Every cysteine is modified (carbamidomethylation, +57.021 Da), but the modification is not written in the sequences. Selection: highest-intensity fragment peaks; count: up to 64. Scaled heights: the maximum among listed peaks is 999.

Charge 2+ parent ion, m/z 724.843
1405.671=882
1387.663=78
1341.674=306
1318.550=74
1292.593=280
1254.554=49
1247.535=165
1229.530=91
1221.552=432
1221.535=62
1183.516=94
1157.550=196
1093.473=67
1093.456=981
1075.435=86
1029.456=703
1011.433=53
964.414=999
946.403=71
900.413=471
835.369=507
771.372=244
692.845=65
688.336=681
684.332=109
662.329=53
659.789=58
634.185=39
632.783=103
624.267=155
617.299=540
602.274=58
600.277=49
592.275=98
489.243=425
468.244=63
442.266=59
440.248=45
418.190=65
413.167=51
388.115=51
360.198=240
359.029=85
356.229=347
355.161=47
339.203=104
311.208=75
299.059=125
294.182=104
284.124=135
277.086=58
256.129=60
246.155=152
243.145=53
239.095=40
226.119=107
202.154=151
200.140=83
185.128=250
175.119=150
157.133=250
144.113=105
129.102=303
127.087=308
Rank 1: IAK[Carbamyl]EEM[Oxidation]AQENAR (prob. 90%)
PTMs: carbamylation on K3 and oxidation on M6; Chemical formula: C57H97N19O23S; Cleavages seen: 10 of 11; Protein match: Cysteine desulfurase IscS (iscS, Q9HXI8); Residues: 258-269; Taxon: Pseudomonas aeruginosa; Neutral mass: 1447.671 Da; Order not shown by the fragments: I1-A2
Peak annotations:
964.414,y8
1093.456,y9
1029.456,y9-CH4SO
688.336,y6
617.299,y5
835.369,y7
900.413,y8-CH4SO
489.243,y4
356.229,b3
157.133,a2
185.128,b2
771.372,y7-CH4SO
360.198,y3
1247.535,y10-NH3
624.267,y10-NH3^2
246.155,y2
175.119,y1
339.203,b3-NH3
632.783,y10^2
946.403,y8-H2O
418.190,y7^2
692.845,precursor-CH4SO^2
468.244,b4-NH3
277.086,internal EM[Oxidation]
659.789,y11-NH3^2
602.274,b10^2
243.145,internal AK[Carbamyl]
600.277,y5-NH3

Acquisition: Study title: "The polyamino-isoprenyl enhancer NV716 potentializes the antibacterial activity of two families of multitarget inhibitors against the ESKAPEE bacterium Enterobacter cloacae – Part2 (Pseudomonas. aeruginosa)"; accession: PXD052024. Sample organism: Pseudomonas aeruginosa BWHPSA046. Experimental condition: strain: PAO1; material: total cell lysate; extract: streptavidin enrichment of desthiobiotin-clicked proteins. Digestion: trypsin. Recorded on Q Exactive Plus. Note that fragments of known charge are reported as if singly charged.